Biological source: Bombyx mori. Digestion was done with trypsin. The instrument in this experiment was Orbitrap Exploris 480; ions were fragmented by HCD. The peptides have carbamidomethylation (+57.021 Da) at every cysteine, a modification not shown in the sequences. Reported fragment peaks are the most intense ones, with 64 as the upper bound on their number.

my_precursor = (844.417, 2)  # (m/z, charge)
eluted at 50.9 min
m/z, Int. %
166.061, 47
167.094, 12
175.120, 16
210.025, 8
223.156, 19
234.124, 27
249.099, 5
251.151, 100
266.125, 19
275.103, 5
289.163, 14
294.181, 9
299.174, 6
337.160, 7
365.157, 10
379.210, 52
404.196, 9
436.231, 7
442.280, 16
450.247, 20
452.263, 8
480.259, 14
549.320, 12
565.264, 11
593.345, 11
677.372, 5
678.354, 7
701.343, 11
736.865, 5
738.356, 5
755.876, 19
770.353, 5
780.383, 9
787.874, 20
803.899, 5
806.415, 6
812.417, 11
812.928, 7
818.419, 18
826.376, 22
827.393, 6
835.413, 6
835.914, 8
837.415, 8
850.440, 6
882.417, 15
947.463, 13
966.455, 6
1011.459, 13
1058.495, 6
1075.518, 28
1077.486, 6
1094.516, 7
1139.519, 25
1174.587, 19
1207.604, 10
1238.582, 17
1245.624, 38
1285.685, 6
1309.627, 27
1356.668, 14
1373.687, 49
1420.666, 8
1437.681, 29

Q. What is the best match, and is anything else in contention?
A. IHQAVQEGM[Oxidation]IFENR
How sure: almost certain

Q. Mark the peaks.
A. y1 at 175.120 | y2 at 289.163 | y5 at 678.354 | y7 at 882.417 | y8 at 1011.459 | y9 at 1139.519 | y10 at 1238.582 | y11 at 1309.627 | y12 at 1437.681 | y13²⁺ at 787.874 | b2 at 251.151 | b3 at 379.210 | b4 at 450.247 | b5 at 549.320 | b6 at 677.372 | b7 at 806.415 | y7-CH4SO at 818.419 | y8-CH4SO at 947.463 | y9-CH4SO at 1075.518 | y10-CH4SO at 1174.587 | y11-CH4SO at 1245.624 | y12-CH4SO at 1373.687 | y12-NH3 at 1420.666 | y13-CH4SO²⁺ at 755.876 | a2 at 223.156 | precursor-CH4SO²⁺ at 812.417 | precursor-H2O²⁺ at 835.413 | internal HQ at 266.125 | internal QAV at 299.174 | internal HQAV at 436.231 | precursor-H2O²⁺+i at 835.914